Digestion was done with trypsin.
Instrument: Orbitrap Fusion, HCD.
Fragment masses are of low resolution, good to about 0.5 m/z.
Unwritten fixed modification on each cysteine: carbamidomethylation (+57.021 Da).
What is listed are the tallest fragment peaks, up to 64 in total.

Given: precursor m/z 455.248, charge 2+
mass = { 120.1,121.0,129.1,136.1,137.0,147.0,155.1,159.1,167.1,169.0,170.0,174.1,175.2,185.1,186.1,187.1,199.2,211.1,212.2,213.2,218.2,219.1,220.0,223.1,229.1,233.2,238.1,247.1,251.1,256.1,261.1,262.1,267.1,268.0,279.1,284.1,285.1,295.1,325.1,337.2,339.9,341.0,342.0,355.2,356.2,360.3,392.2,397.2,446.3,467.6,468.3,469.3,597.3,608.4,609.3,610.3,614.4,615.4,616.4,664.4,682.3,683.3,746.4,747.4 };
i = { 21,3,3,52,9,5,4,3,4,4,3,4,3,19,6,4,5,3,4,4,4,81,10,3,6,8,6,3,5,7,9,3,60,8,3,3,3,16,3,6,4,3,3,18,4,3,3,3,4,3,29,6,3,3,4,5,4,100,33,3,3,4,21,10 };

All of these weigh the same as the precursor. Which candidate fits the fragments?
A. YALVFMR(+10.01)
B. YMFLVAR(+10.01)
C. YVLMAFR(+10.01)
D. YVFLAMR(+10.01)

B. Per candidate, the matched b and y ions number 2 for A, 7 for B, 3 for C and 3 for D.

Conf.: 99%
Annotation:
- 120.1: F immonium
- 167.1: y1-H2O
- 185.1: y1
- 256.1: y2
- 267.1: a2
- 295.1: b2
- 337.2: y3-H2O
- 355.2: y3
- 356.2: y3 isotope
- 468.3: y4
- 469.3: y4 isotope
- 615.4: y5
- 616.4: y5 isotope
- 746.4: y6
- 747.4: y6 isotope